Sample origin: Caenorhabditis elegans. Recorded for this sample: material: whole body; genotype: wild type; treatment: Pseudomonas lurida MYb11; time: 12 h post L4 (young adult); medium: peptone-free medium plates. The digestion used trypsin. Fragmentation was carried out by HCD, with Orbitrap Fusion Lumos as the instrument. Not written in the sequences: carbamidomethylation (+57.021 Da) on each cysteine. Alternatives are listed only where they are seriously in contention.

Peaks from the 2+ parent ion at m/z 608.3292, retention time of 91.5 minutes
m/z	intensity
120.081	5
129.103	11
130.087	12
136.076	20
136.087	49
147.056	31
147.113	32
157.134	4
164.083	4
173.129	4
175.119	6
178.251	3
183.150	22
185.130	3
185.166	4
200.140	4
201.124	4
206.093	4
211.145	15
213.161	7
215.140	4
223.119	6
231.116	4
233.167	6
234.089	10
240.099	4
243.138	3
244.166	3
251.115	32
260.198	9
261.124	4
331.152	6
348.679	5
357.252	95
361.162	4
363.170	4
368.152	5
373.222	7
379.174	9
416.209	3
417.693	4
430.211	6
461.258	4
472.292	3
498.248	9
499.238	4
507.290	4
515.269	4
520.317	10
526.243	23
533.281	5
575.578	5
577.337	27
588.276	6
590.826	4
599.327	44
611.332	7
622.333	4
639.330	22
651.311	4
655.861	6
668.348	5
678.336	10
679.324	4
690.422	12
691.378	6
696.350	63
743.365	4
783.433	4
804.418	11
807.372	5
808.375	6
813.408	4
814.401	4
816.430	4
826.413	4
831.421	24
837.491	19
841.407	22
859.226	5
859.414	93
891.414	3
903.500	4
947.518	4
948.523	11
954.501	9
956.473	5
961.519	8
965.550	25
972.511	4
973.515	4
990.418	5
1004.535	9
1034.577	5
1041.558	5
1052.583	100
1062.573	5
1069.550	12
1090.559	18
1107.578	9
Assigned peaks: {"y1 +K": 147.113, "y2 +I": 260.198, "y3 +P": 357.252, "y4 +Y": 520.317, "y5 +G": 577.337, "y6 +I": 690.422, "y7 +F": 837.491, "y8 +Q": 965.550, "y9 +S": 1052.583, "b1 +(+26.02)-H": 164.083, "b2 +S": 251.115, "b3 +Q": 379.174, "b4 +F": 526.243, "b5 +I": 639.330, "b6 +G": 696.350, "b6++": 348.679, "b7 +Y": 859.414, "b7++": 430.211, "b8 +P": 956.473, "b9 +I": 1069.550, "y1-H2O": 129.103, "y1-NH3": 130.087, "y8-NH3": 948.523, "y9-H2O": 1034.577, "b3-H2O": 361.162, "b6-H2O": 678.336, "b6-NH3": 679.324, "b7-H2O": 841.407, "a1": 136.087, "a2": 223.119, "a4": 498.248, "a5": 611.332, "a7": 831.421, "a9": 1041.558, "parent-H2O++": 599.327, "PI-CO internal": 183.150, "PI internal": 211.145, "YP internal": 261.124, "SQF internal": 363.170, "F immonium": 120.081, "Y immonium": 136.076}
Peptide: (+26.02)-HSQFIGYPIK, probability 60%
Precursor neutral mass: 1214.644 Da